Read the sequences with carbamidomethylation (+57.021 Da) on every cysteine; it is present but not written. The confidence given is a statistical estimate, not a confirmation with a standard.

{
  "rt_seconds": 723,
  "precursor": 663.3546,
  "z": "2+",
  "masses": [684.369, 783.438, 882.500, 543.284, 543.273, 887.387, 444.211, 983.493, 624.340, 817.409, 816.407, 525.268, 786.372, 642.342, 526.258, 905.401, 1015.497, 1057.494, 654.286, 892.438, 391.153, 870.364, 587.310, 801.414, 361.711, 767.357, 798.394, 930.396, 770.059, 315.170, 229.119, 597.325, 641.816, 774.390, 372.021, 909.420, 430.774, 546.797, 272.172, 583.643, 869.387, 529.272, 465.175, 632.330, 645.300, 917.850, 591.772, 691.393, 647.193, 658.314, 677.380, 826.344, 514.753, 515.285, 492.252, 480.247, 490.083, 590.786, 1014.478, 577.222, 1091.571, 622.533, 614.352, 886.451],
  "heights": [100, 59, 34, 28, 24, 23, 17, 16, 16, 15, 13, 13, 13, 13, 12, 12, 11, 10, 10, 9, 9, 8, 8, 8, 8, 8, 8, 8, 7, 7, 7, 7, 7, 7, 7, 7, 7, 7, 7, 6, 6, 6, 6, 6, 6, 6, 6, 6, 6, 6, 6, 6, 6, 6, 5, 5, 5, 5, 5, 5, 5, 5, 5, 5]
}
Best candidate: DLSQVVPSLDPR (confident, 99%)
Precursor mass error: -3.0 ppm
Matched intensity: 45%
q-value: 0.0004
Protein's organism: Saccharomyces cerevisiae
Neutral mass: 1324.695 Da
Order not fixed by the main ion series: D1-L2, S3-Q4, S8-D10, P11-R12
What each peak is: {"272.172": "y2", "587.310": "y5", "684.369": "y6", "783.438": "y7", "882.500": "y8", "229.119": "b2", "444.211": "b4", "543.273": "b5", "642.342": "b6", "597.325": "y11-NH3(2+)", "525.268": "b5-H2O", "526.258": "b5-NH3", "624.340": "b6-H2O", "515.285": "a5", "614.352": "a6"}

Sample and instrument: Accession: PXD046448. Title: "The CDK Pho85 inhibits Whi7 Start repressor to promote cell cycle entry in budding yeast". Sampled organism(s): Saccharomyces cerevisiae. The proteins were cleaved with trypsin.